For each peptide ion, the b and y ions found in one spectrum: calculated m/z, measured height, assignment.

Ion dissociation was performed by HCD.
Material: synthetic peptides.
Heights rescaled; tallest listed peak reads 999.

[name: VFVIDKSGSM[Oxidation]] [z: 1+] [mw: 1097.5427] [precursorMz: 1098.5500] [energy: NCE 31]
Ion m/z, I, ion
166.053, 30, y1+
247.144, 819, b2+
310.107, 30, y3+
346.213, 999, b3+
397.139, 80, y4+
459.297, 140, b4+
525.234, 340, y5+
574.324, 200, b5+
640.261, 360, y6+
702.419, 110, b6+
789.451, 430, b7+
846.472, 120, b8+
852.413, 90, y8+
933.504, 120, b9+
999.482, 40, y9+

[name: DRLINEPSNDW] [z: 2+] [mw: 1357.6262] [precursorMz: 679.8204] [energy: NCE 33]
Ion m/z, I, ion
205.097, 450, y1+
272.135, 140, b2+
320.124, 370, y2+
371.198, 30, b6++
385.219, 120, b3+
434.167, 50, y3+
498.303, 380, b4+
521.199, 30, y4+
577.775, 50, b10++
612.346, 330, b5+
618.252, 400, y5+
741.389, 999, b6+
747.294, 10, y6+
838.442, 30, b7+
925.474, 110, b8+
1039.517, 180, b9+
1154.544, 320, b10+

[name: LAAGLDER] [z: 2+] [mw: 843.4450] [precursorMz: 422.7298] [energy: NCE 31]
Ion m/z, I, ion
175.119, 130, y1+
185.128, 390, b2+
256.166, 20, b3+
266.640, 10, y4++
304.162, 639, y2+
313.187, 10, b4+
419.188, 90, y3+
532.273, 60, y4+
589.294, 370, y5+
660.331, 999, y6+
731.368, 490, y7+

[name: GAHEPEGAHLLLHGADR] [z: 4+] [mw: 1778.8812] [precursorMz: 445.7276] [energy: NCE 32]
Ion m/z, I, ion
129.066, 40, b2+
175.119, 290, y1+
181.095, 30, y3++
246.614, 20, b5++
266.125, 300, b3+
278.135, 380, y5++
290.146, 40, y2+
334.677, 100, y6++
344.530, 210, y9+++
361.183, 100, y3+
368.209, 30, y10+++
387.216, 100, y11+++
391.219, 80, y7++
395.167, 240, b4+
409.216, 20, b12+++
418.204, 999, y4+
443.694, 260, b9++
447.761, 170, y8++
454.902, 20, b13+++
462.581, 170, y13+++
492.220, 70, b5+
500.236, 270, b10++
516.291, 130, y9++
551.281, 20, y15+++
551.809, 30, y10++
555.263, 300, y5+
556.778, 150, b11++
580.320, 100, y11++
613.320, 50, b12++
621.263, 80, b6+
644.841, 80, y12++
668.347, 180, y6+
678.284, 40, b7+
693.368, 70, y13++
749.321, 120, b8+
781.432, 170, y7+
886.380, 30, b9+
894.516, 80, y8+

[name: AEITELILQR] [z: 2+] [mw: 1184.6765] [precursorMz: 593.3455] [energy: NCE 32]
Ion m/z, I, ion
175.119, 150, y1+
201.087, 619, b2+
303.178, 130, y2+
314.171, 100, b3+
415.219, 70, b4+
416.262, 250, y3+
529.346, 340, y4+
544.261, 60, b5+
642.430, 470, y5+
657.345, 50, b6+
770.429, 10, b7+
771.472, 460, y6+
872.520, 999, y7+
985.604, 380, y8+

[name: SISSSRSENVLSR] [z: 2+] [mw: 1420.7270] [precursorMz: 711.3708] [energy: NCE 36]
Ion m/z, I, ion
175.119, 999, y1+
201.123, 773, b2+
262.151, 226, y2+
288.155, 151, b3+
375.235, 207, y3+
474.303, 151, y4+
474.723, 113, b9++
524.281, 132, y9++
567.797, 132, y10++
588.346, 396, y5+
611.313, 170, y11++
618.321, 151, b6+
717.389, 226, y6+
804.421, 792, y7+
834.395, 283, b8+
948.438, 603, b9+
1047.506, 547, b10+
1160.591, 302, b11+
1247.623, 264, b12+

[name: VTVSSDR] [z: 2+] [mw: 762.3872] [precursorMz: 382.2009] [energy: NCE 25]
Ion m/z, I, ion
175.119, 80, y1+
201.123, 320, b2+
282.143, 30, y5++
332.667, 20, y6++
377.178, 80, y3+
464.210, 589, y4+
563.278, 999, y5+
664.326, 440, y6+